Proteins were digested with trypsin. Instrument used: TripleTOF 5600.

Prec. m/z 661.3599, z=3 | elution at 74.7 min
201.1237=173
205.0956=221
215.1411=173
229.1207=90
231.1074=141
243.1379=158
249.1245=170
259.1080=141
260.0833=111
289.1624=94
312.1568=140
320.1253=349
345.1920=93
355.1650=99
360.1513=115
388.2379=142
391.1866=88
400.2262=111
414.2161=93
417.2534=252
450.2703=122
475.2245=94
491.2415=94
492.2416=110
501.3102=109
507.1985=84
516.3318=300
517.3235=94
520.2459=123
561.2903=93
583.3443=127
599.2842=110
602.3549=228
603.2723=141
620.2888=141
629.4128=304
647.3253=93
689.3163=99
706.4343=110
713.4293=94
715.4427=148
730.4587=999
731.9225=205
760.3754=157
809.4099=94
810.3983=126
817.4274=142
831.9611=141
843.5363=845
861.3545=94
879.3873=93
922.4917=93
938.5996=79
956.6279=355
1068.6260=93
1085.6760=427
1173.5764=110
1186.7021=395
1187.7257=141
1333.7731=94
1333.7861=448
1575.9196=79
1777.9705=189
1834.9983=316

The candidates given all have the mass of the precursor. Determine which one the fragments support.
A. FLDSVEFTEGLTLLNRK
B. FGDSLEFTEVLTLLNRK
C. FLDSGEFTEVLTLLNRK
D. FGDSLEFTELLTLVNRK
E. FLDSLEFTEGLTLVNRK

The answer is FGDSLEFTELLTLVNRK, option D.

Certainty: secure, 99%
What each peak is: 201.1237 int SL | 205.0956 b2+ | 215.1411 int LT | 249.1245 int FT | 320.1253 b3+ | 400.2262 y3-NH3+ | 417.2534 y3+ | 516.3318 y4+ | 520.2459 b5+ | 629.4128 y5+ | 713.4293 y6-NH3+ | 730.4587 y6+ | 731.9225 y12++ | 831.9611 y14++ | 843.5363 y7+ | 879.3873 b8-H2O+ | 938.5996 y8-H2O+ | 956.6279 y8+ | 1068.6260 y9-NH3+ | 1085.6760 y9+ | 1186.7021 y10+ | 1333.7861 y11+ | 1575.9196 y13+ | 1777.9705 y15+ | 1834.9983 y16+